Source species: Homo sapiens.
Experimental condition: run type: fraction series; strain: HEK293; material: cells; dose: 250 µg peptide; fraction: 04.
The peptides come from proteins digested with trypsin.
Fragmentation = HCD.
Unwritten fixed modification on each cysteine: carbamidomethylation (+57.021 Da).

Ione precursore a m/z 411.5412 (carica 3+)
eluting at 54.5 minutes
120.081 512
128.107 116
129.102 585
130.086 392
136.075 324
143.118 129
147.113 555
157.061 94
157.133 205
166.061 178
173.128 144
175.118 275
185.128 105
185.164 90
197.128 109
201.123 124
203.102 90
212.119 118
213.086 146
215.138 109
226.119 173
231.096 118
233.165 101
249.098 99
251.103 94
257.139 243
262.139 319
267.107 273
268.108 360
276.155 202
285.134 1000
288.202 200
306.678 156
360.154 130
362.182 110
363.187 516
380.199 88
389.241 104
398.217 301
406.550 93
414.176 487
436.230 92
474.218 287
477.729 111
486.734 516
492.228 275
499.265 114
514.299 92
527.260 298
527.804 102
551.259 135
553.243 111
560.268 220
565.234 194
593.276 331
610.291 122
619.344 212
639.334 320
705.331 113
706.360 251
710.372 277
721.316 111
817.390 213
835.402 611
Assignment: IFHELTQ[+0.9840]TDK
How sure: 99%
Molecular formula: C55H85N13O19; Calculated monoisotopic mass: 1231.6085 Da; Precursor mass error: -5.4 ppm
Fragment assignments: 120.08 is Imm-F, 129.10 is y1-H2O, 130.09 is y1-NH3, 147.11 is y1, 197.13 is int LT-H2O, 203.10 is int TQ[+0.9840]-CO, 213.09 is int TQ[+0.9840]-H2O, 215.14 is int LT, 231.10 is int TQ[+0.9840], 233.17 is a2, 249.10 is int HE-H2O, 257.14 is int FH-CO, 262.14 is y2, 267.11 is int HE, 285.13 is int FH, 363.19 is y3, 398.22 is b3, 414.18 is int FHE, 474.22 is y4-H2O, 477.73 is b8-NH3^2, 486.73 is y8^2, 492.23 is y4, 499.27 is a4, 527.26 is b4, 551.26 is y9-H2O^2, 560.27 is y9^2, 593.28 is y5, 706.36 is y6, 817.39 is y7-H2O, 835.40 is y7